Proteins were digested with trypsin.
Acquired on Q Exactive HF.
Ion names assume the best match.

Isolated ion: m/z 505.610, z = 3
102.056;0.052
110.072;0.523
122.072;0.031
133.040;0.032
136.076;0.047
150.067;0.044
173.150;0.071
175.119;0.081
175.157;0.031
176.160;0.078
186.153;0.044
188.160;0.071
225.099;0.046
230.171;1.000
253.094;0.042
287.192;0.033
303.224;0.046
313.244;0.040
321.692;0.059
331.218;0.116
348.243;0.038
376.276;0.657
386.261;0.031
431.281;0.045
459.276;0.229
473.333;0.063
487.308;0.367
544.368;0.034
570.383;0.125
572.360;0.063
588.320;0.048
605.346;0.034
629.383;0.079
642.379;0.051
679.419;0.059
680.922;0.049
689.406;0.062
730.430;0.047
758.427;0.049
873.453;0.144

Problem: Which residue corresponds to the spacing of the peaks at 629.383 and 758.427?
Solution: A residue mass of 129.043, that of glutamate (E), matches the observed gap of 129.044.

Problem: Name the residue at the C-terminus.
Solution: Lysine [K].

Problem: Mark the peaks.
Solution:
imm E: 102.056
imm H: 110.072
internal DH-CO: 225.099
tag ion: 230.171
internal DH: 253.094
a1: 303.224
y3 2+: 321.692
b1: 331.218
y1: 376.276
a2: 431.281
b2: 459.276
y2-H2O: 487.308
a3: 544.368
b3: 572.360
b4: 629.383
y3: 642.379
a5: 730.430
b5: 758.427
b6: 873.453

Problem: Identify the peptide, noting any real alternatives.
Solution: [TMT6plex]-TQLGEDHEK[TMT6plex] - 0.90

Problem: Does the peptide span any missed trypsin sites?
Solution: None.